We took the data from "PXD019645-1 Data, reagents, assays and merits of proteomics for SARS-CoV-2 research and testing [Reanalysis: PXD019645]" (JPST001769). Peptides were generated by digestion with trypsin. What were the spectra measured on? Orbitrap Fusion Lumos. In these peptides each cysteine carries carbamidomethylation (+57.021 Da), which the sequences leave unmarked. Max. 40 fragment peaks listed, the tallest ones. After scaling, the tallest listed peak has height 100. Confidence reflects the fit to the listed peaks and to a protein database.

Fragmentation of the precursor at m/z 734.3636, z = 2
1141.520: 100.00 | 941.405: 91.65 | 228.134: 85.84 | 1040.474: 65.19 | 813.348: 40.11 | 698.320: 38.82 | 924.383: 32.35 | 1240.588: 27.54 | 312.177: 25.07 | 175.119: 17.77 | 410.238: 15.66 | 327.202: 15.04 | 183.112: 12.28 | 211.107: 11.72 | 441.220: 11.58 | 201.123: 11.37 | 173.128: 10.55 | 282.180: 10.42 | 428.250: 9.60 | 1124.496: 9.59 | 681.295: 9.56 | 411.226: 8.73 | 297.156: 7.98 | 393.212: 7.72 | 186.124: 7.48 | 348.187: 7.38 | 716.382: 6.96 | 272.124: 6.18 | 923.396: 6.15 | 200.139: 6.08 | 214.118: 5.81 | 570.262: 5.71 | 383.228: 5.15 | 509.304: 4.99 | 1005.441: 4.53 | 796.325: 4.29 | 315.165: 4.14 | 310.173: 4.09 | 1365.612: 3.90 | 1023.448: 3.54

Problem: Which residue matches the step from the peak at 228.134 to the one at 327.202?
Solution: Measured gap 99.068 versus residue mass 99.068: a match to valine (V).

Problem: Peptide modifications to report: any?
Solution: No, none to report.

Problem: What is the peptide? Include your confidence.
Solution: LNVTVQDQEEHR - high

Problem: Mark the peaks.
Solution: 173.13 int. VT-CO; 175.12 y1; 183.11 int. VT-H2O; 186.12 int. NV-CO; 200.14 a2; 201.12 int. VT; 211.11 b2-NH3; 214.12 int. NV; 228.13 b2; 297.16 int. NVT-H2O; 310.17 b3-NH3; 312.18 y2; 315.17 int. NVT; 327.20 b3; 410.24 b4-H2O; 411.23 b4-NH3; 428.25 b4; 441.22 y3; 509.30 b5-H2O; 570.26 y4; 681.30 y5-NH3; 698.32 y5; 796.33 y6-NH3; 813.35 y6; 923.40 y7-H2O; 924.38 y7-NH3; 941.41 y7; 1023.45 y8-NH3; 1040.47 y8; 1124.50 y9-NH3; 1141.52 y9; 1240.59 y10